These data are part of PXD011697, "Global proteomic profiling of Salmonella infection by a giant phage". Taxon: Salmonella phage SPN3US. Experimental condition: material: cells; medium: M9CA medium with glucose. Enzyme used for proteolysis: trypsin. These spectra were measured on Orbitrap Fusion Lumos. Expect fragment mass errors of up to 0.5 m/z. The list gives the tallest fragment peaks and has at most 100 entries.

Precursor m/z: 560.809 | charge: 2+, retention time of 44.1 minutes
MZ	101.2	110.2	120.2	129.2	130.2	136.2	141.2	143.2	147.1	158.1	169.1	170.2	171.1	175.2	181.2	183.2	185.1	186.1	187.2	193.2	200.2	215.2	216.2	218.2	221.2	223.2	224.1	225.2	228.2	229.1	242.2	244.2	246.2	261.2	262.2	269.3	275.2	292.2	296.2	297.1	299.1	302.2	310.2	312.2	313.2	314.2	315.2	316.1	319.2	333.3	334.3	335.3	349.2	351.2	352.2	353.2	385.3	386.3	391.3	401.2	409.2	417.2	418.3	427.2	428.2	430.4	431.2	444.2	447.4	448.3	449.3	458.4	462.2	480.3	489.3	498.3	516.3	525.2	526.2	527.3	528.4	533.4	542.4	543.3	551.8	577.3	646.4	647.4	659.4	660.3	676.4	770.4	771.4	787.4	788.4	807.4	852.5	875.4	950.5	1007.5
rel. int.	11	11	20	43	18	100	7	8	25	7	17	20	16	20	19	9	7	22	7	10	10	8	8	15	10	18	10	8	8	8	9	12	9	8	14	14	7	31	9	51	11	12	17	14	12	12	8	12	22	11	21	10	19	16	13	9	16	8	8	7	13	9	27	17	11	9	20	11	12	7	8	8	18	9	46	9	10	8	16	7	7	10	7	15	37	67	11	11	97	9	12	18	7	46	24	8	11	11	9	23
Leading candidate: LGYQVAAVSGR
Certainty: 99%
Matched intensity: 38% | Backbone bonds with an ion: 8 of 10 | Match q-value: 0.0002 | Measured neutral mass: 1119.603 Da
Fragment ions:
175.2 y1
319.2 y3
418.3 y4
489.3 y5
659.4 y7
787.4 y8
950.5 y9
1007.5 y10
171.1 b2
334.3 b3
462.2 b4
158.1 y1-NH3
302.2 y3-NH3
401.2 y4-NH3
542.4 y6-H2O
770.4 y8-NH3
316.1 b3-H2O
444.2 b4-H2O
143.2 a2
543.3 b5-H2O or y6-NH3
551.8 parent-H2O^2
136.2 imm. Y
660.3 y7 13C
771.4 y8-NH3 13C
788.4 y8 13C